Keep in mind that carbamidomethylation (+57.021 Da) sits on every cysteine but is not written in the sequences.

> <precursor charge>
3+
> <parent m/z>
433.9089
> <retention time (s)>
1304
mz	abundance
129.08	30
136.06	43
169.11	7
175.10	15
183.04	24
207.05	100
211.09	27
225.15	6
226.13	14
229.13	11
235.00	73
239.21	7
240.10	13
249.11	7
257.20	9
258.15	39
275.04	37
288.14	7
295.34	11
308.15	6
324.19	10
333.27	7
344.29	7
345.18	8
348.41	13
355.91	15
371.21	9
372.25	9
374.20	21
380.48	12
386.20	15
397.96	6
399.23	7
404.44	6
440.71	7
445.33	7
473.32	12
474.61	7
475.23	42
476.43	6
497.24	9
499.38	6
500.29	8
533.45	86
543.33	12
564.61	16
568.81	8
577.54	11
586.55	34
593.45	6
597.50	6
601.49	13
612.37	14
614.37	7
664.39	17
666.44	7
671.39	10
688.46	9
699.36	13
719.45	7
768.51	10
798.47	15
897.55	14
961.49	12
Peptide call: KPLYVSHAEQK
Conf.: 99%
Close rivals: none in contention
Modified residues: none
Monoisotopic mass: 1298.6983 Da
Mass error: +5.1 ppm
Share of listed intensity explained: 35%
Backbone bonds with an ion: 8 of 10
Ions assigned:
y1-18	129.08
imm(Y)	136.06
b2	226.13
y2-18	257.20
y2-17	258.15
y2	275.04
b6(2+)	345.18
y3-18	386.20
y4	475.23
y4 13C	476.43
b10(2+) or y10-18(2+)	577.54
y10(2+)	586.55
b5	601.49
y5	612.37
b6-17	671.39
b6	688.46
y6	699.36
y7	798.47
y8	961.49

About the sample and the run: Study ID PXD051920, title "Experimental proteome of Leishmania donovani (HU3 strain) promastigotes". Source organism: Leishmania donovani. Sample details: strain: HU3; material: promastigote cells; time: mid-logarithmic growth phase; medium: RPMI with 10% fetal bovine serum and hemin. Peptides were generated by digestion with trypsin. Instrument used: LTQ Orbitrap Velos. Expect fragment mass errors of up to 0.5 m/z.